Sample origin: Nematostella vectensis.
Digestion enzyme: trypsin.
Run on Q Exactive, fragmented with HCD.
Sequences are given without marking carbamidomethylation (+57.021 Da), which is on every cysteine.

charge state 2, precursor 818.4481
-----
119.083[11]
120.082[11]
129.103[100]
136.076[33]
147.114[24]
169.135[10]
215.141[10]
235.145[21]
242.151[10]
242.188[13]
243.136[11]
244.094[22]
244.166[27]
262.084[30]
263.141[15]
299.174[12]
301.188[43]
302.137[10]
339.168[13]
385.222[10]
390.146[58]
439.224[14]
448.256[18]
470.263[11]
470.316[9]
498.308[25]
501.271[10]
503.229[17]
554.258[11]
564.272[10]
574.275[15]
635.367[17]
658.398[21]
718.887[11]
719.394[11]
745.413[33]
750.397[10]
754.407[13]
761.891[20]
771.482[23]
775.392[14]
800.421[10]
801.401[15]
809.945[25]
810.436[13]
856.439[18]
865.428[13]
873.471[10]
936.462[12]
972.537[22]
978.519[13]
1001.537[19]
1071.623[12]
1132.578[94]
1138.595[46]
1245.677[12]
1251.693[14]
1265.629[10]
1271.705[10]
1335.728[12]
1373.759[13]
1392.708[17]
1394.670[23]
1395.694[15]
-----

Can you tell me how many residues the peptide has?
Peptide length = 15 residues.

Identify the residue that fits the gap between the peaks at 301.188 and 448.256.
The spacing of 147.068 matches phenylalanine (F), whose residue mass is 147.068.

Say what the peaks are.
mz,ion
147.114,y1 +K
244.166,y2 +P
301.188,y3 +G
448.256,y4 +F
658.398,y6 +PL
771.482,y7 +L
1001.537,y9 +DD
501.271,y9(2+)
1138.595,y10 +H
1251.693,y11 +L
718.887,y13(2+) +NA
754.407,y14(2+) +A
385.222,b4
498.308,b5 +L
635.367,b6 +H
750.397,b7 +D
865.428,b8 +D
978.519,b9 +L
1335.728,b12 +PLF
129.103,y1-H2O
809.945,precursor-NH3(2+)
299.174,internal-NAL
120.082,immonium F
719.394,y13(2+) 13C

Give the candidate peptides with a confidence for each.
KANALHDDLPLFGPK [90%]

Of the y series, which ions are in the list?
y1, y2, y3, y4, y6, y7, y9, y10, y11, y13 and y14.

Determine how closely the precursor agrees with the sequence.
The deviation from the calculated m/z of 818.4463 is +2.2 ppm.

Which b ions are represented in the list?
b4, b5, b6, b7, b8, b9 and b12.

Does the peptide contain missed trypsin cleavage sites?
Total missed: 1 (after K1).